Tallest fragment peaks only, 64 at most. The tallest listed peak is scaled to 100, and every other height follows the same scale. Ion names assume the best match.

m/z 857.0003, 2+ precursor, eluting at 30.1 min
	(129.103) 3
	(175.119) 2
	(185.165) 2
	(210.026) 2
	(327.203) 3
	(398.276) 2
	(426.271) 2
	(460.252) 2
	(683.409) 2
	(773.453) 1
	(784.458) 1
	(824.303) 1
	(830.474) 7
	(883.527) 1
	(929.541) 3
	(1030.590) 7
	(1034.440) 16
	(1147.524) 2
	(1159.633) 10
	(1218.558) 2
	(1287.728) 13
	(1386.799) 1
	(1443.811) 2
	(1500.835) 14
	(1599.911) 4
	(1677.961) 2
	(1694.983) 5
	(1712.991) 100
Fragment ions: 175.12 y1 +R | 460.25 y4 +GVE | 773.45 y7 +SLL | 830.47 y8 +G | 929.54 y9 +V | 1030.59 y10 +T | 1159.63 y11 +E | 1287.73 y12 +K | 1386.80 y13 +V | 1443.81 y14 +G | 1500.84 y15 +G | 1599.91 y16 +V | 327.20 b4 | 426.27 b5 +V | 683.41 b7 +KE | 784.46 b8 +T | 883.53 b9 +V | 185.17 a2 | 398.28 a5 | 1712.99 precursor
First choice: LVGGVKETVGSLLGVER (confidence 0.99)
Chemical formula: C75H133N21O24
Theoretical neutral mass: 1711.9832 Da
Precursor error: +1.6 ppm
Bond coverage: 12 of 16
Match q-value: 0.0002
Protein: WH2 motif domain containing protein (ACA1_127630, L8GE17)
Location: 21-37
Species: Acanthamoeba castellanii
Order taken from the database: S11-L13, G14-E16

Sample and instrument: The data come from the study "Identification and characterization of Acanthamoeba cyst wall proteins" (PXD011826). Species: Acanthamoeba castellanii str. Neff. Proteomic identification of cyst wall proteins of Acanthamoeba castellanii from purified mature cyst walls. Biological replicates were digested in solution or in gel with trypsin or chymotrypsin and analysed by LC-MS/MS to identify lectin families. Cysts bead-beaten, cyst walls purified on Percoll gradient and membrane filtration, reduced, alkylated, trypsin or chymotrypsin digestion; C18 nanoUPLC, 2-40% ACN gradient 40 or 90 min, Q Exactive or Q Exactive HF, data-dependent. Sample details: strain: Neff; material: purified mature cyst walls. The proteins were cleaved with trypsin.